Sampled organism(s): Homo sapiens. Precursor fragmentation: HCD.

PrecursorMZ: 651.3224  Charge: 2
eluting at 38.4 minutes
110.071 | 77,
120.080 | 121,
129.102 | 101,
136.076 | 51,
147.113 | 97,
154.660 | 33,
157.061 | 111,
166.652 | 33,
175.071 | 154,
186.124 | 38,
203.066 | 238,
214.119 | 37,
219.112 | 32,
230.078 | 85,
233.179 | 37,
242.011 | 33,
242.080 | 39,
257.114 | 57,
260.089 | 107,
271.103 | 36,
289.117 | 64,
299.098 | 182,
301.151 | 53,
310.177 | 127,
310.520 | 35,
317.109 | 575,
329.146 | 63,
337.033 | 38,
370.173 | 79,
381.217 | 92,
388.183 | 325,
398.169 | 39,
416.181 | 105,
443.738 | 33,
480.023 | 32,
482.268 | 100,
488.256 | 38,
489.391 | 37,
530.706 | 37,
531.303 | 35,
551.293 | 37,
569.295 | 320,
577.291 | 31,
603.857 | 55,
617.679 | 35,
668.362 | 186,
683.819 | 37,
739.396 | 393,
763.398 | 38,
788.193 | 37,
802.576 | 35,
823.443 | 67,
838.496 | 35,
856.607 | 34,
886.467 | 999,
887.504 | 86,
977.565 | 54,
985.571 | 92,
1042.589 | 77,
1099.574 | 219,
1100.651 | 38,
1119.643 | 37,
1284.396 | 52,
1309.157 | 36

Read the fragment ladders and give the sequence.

Given a precursor m/z of 651.3224 and a charge of 2+, the neutral mass equals 1300.630 Da.

y ions, from the C-terminus, starting at water plus a proton (19.018):
y1 147.113: +128.095 = K
y2 310.177: +163.064 = Y
y3 381.217: +71.040 = A
y4 482.268: +101.051 = T
y5 569.295: +87.027 = S
y6 668.362: +99.067 = V
y7 739.396: +71.034 = A
y8 886.467: +147.071 = F
y? 1099.574: +213.107 = a mass that would fit G + R, or N + V
Intact peptide (MH+) less the final y ion: 202.06 = a mass that would fit A + M, or D + S

b ladder (N-terminus first), start = proton (1.007):
b2 203.066: +202.059 = a mass that would fit A + M, or D + S
b3 260.089: +57.023 = G
b4 317.109: +57.020 = G
b5 416.181: +99.072 = V

The steps fix <202.059>GGVFAVSTAYK, where a mass stands for residues that they leave open.

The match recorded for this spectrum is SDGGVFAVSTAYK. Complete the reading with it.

SD accounts for the 202.059 gap (calc. 202.059).
The peptide's calculated mass is 1300.630 Da.

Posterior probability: 0.99
Peak labels: 147.113 [y1], 310.177 [y2], 381.217 [y3], 482.268 [y4], 569.295 [y5], 668.362 [y6], 739.396 [y7], 886.467 [y8], 443.738 [y8++], 1099.574 [y11], 203.066 [b2], 260.089 [b3], 317.109 [b4], 416.181 [b5], 129.102 [y1-H2O], 551.293 [y5-H2O], 242.080 [b3-H2O], 299.098 [b4-H2O], 398.169 [b5-H2O], 175.071 [a2], 289.117 [a4], 388.183 [a5], 214.119 [internal GGV], 219.112 [internal FA], 230.078 [internal DGG], 329.146 [internal DGGV], 120.080 [immonium F], 136.076 [immonium Y]